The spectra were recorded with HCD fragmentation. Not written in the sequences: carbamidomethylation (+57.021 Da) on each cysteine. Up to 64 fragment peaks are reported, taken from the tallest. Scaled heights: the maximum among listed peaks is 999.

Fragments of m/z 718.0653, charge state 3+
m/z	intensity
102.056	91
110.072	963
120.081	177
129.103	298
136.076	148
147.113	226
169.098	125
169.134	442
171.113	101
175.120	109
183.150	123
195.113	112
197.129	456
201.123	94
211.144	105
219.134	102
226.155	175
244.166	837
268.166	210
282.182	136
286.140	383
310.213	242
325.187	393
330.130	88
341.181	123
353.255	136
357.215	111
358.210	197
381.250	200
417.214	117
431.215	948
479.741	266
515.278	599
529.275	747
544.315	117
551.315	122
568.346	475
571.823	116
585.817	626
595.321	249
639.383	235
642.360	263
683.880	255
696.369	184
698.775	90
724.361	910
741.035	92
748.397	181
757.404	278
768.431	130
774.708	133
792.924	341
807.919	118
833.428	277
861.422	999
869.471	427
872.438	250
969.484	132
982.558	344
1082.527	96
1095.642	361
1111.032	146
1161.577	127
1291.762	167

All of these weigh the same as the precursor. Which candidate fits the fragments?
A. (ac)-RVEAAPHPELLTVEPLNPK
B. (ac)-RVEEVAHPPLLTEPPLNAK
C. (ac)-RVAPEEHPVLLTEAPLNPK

Pick C, (ac)-RVAPEEHPVLLTEAPLNPK. Compare the matched b and y ions: 5 for A, 10 for B and 20 for C.

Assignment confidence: 0.99
Ion assignments:
102.056: immonium E
110.072: immonium H
129.103: y1-H2O
147.113: y1
169.098: AP internal
169.134: PV-CO internal
171.113: VA internal
183.150: PL-CO internal
197.129: PV internal
211.144: PL internal
226.155: y2-H2O
244.166: y2
268.166: VAP internal
282.182: APL internal
310.213: PVL internal
325.187: PLN internal
341.181: y3-NH3
358.210: y3
431.215: b7++
479.741: b8++
529.275: b9++
551.315: y5-NH3
568.346: y5
585.817: b10++
595.321: b5
639.383: y6
642.360: b11++
683.880: b12-H2O++
696.369: a6
724.361: b6
748.397: b13-H2O++
757.404: b13++
768.431: y7
792.924: b14++
833.428: a7
861.422: b7
869.471: y8
982.558: y9
1095.642: y10
1291.762: y12